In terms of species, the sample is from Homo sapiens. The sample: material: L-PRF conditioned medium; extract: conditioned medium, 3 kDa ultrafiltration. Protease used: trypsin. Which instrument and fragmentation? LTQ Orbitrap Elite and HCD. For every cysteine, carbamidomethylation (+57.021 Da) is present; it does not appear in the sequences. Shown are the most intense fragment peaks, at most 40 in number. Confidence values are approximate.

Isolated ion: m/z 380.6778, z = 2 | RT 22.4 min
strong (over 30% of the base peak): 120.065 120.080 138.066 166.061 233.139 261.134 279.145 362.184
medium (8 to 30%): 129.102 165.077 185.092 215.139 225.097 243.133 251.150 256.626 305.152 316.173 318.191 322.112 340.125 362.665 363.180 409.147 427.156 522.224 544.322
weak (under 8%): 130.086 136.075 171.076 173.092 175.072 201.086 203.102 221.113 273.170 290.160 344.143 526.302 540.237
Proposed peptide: DSHSLTT
Match confidence: 95%
Lower-ranked matches: none
Chemical formula: C30H49N9O14; Calculated monoisotopic mass: 759.3399 Da; Matched intensity: 18%; Bonds covered: 4 of 6; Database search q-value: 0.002; Observed mass: 759.341 Da; Cleavage: one end was not made by the enzyme; Order not shown by the fragments: D1-H3
Matched peaks: y(1) 120.065 | b(4) 427.156 | b(4)-H2O 409.147 | b(5)-H2O 522.224 | b(3) 340.125 | b(3)-H2O 322.112 | b(5) 540.237 | a(2) 175.072 | y(2)-H2O 203.102 | y(2) 221.113